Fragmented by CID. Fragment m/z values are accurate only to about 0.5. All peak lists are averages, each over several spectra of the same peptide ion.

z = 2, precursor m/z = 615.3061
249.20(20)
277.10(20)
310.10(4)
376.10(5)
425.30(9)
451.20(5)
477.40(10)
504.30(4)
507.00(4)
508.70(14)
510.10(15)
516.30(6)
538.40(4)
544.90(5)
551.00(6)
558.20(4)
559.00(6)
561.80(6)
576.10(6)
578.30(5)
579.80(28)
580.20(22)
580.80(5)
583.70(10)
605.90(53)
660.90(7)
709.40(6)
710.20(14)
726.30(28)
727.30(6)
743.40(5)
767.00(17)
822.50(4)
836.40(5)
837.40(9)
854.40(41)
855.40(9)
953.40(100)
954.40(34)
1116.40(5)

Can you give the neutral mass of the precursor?
M = (m/z − 1.00728) × 2 = 1228.598 Da.

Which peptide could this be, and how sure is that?
IYVQDSVYDK
Est. probability: 0.99

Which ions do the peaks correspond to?
425.30,y3
726.30,y6
854.40,y7
953.40,y8
477.40,y8 2+
1116.40,y9
277.10,b2
376.10,b3
504.30,b4
709.40,y6-NH3
836.40,y7-H2O
837.40,y7-NH3
249.20,a2
605.90,precursor-H2O 2+
727.30,y6 isotope
855.40,y7 isotope
954.40,y8 isotope

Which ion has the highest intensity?
The peak at m/z 953.40 belongs to y8, i.e. the last 8 residues (VQDSVYDK), charge 1+.